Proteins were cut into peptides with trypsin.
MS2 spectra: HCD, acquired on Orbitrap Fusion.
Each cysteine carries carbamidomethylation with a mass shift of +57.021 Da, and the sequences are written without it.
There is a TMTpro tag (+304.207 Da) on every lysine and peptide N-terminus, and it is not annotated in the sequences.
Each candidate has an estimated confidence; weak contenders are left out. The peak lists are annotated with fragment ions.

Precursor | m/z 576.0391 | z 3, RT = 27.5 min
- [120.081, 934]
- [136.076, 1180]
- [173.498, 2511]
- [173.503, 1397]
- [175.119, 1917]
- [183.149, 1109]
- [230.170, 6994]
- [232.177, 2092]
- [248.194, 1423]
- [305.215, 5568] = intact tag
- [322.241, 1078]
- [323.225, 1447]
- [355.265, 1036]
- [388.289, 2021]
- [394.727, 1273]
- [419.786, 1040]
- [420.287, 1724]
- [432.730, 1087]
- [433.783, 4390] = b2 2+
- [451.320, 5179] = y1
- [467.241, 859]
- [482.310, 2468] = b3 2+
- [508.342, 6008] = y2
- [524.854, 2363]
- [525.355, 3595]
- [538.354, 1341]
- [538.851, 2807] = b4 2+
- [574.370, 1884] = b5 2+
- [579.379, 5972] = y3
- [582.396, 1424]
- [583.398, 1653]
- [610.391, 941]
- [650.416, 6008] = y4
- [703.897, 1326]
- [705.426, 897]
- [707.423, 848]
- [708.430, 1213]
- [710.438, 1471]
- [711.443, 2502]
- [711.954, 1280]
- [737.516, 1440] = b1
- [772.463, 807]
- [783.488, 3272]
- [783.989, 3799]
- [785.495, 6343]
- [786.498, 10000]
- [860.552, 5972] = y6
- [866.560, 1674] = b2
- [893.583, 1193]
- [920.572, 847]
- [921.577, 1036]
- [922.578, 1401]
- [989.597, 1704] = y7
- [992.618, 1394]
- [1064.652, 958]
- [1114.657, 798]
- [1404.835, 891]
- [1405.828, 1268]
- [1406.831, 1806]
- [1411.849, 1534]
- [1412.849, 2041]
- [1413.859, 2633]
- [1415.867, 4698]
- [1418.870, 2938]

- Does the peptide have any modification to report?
  The answer is no.

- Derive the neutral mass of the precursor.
  1725.095 Da; that is (m/z − 1.00728) times 3.

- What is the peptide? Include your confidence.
  KEPIAAGK
Probability: 99%

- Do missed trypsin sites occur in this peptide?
  1 left uncut: after K1.

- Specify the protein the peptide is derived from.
  Microtubule-associated protein 1B (Map1b, P15205), residues 765 to 772.

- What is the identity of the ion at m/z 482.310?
  m/z 482.310 is due to b3 2+, that is, the first 3 residues (KEP), charge 2+.